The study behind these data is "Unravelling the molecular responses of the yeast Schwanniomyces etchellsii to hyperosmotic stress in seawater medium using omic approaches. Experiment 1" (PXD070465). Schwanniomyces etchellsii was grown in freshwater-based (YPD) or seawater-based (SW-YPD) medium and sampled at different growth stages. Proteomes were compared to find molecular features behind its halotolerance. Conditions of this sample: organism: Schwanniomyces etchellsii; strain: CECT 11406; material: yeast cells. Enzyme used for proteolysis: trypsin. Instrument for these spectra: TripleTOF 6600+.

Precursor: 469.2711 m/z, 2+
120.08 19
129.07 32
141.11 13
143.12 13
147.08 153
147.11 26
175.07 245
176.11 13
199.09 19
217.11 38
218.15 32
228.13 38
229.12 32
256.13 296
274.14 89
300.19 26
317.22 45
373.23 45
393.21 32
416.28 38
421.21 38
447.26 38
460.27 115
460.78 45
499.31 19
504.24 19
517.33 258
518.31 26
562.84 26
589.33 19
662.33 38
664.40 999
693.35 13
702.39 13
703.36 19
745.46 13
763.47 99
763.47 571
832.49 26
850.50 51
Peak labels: imm F = 120.08, a2 = 147.08, y1 = 147.11, b2 = 175.07, y2 = 218.15, b3-H2O = 256.13, b3 = 274.14, y3-NH3 = 300.19, y3 = 317.22, y7-H2O(2+) = 373.23, a4 = 393.21, y4 = 416.28, b4 = 421.21, precursor-H2O(2+) = 460.27, b5-H2O = 504.24, y5 = 517.33, y6 = 664.40, b7-H2O = 702.39, y7-H2O = 745.46, y7 = 763.47, y8-H2O = 832.49, y8 = 850.50
Proposed peptide: SSVFTVVAK (99%)
Modified residues: none
Formula: C43H72N10O13
Calculated mass: 936.5280 Da
Cleavages seen: 8 of 8
Order not shown by the fragments: none